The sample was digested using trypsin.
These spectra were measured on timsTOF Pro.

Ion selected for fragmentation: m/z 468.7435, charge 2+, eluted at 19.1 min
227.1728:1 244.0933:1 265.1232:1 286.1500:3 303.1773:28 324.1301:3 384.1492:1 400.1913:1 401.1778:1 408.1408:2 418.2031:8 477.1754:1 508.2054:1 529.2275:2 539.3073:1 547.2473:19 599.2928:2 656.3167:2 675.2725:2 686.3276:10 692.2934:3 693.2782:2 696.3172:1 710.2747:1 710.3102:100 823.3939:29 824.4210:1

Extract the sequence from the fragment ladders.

The precursor has m/z 468.7435 and charge 2+, which gives a neutral mass of 935.472 Da.

y series | from C-terminus | start H2O + H+ (19.018):
y2 303.1773: +284.1595 = possibly Q + R (order not shown)
y3 418.2031: +115.0258 = D
y4 547.2473: +129.0442 = E
y5 710.3102: +163.0629 = Y
y6 823.3939: +113.0837 = L/I
The gap from the last y ion to the whole peptide (MH+) is 113.09, which corresponds to L/I

What the steps support is LLYED[284.1595]; they leave the rest open. L is written for L/I.

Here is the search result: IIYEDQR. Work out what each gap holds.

Gap 284.1595 -> QR (284.160)
The peptide's calculated mass is 935.471 Da.

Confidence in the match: 99%
Fragment ions: b2 at 227.1728; internal-DQ at 244.0933; y4-H2O^2 at 265.1232; y2-NH3 at 286.1500; y2 at 303.1773; y3-H2O at 400.1913; y3-NH3 at 401.1778; internal-YED at 408.1408; y3 at 418.2031; y4 at 547.2473; y5-H2O at 692.2934; y5-NH3 at 693.2782; y5 at 710.3102; y6 at 823.3939